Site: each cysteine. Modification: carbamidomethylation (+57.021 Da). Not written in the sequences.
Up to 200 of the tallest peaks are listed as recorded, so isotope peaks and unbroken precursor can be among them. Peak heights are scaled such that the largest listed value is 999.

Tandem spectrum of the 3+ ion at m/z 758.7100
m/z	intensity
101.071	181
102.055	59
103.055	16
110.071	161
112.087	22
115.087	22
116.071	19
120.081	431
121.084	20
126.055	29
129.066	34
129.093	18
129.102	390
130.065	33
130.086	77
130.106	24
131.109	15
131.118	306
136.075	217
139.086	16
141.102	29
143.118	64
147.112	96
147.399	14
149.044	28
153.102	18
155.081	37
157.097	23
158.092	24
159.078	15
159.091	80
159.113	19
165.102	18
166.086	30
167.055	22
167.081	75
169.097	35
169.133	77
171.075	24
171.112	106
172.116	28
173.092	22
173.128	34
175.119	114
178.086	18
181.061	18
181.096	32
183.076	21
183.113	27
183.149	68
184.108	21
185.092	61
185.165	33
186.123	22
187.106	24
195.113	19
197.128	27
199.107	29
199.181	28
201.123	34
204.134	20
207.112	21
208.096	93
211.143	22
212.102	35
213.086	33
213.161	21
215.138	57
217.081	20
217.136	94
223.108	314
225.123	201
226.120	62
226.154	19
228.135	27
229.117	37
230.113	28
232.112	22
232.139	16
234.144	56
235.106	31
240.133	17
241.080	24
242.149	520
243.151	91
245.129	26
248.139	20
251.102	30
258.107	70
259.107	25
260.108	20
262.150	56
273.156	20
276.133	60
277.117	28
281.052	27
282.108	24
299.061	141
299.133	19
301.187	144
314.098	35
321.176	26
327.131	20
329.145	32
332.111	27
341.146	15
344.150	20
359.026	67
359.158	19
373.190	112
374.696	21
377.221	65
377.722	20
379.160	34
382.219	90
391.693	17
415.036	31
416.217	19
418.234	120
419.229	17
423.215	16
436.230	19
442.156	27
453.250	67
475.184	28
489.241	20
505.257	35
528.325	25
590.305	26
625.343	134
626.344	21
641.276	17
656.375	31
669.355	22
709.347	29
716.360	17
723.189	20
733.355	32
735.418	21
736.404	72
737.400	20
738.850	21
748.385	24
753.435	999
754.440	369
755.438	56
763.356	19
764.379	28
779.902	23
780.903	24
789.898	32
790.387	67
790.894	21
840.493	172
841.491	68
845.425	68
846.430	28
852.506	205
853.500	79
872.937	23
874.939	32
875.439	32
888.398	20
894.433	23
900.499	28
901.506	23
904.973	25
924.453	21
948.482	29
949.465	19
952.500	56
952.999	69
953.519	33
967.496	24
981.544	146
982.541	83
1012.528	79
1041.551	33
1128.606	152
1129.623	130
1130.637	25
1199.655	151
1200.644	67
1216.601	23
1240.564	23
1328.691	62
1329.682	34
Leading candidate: IQMLDDTQEAFEVPQRAPGK with an M+1 precursor
ID confidence: 60%
Close rivals: IQMLDDTQ(deam)EAFEVPQRAPGK (confidence 30%)
Species: Homo sapiens
Fragment annotation for the leading candidate: y1 at 147.112 | y2 at 204.134 | y3 at 301.187 | y5 at 528.325 | y7 at 753.435 | y7^2+ at 377.221 | y8 at 852.506 | y9 at 981.544 | y10 at 1128.606 | y11 at 1199.655 | y12 at 1328.691 | y16^2+ at 894.433 | b2 at 242.149 | b3 at 373.190 | y1-H2O at 129.102 | y1-NH3 at 130.086 | y2-H2O at 186.123 | y2-NH3 at 187.106 | y7-NH3 at 736.404 | b2-NH3 at 225.123 | internal-APG at 226.120 | internal-QEA at 329.145 | internal-TQE-H2O at 341.146 | internal-TQE at 359.158 | internal-PQR at 382.219 | internal-MLDD at 475.184 | immonium Q at 101.071 | immonium E at 102.055 | immonium R-NH3 at 112.087 | immonium F at 120.081 | immonium F M+1 at 121.084 | y1-H2O M+1 at 130.106 | b2 M+1 at 243.151 | y7^2+ M+1 at 377.722 | y7 M+1 at 754.440 | y7 M+2 at 755.438 | y9 M+1 at 982.541

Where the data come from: Sample from Homo sapiens. Experimental condition: material: fibroblast cells; treatment: interleukin 1-beta; extract: nuclear protein fraction; method: data-dependent LC-MS/MS, Q Exactive, label-free. Proteins were cut into peptides with trypsin. The spectra were recorded with HCD fragmentation.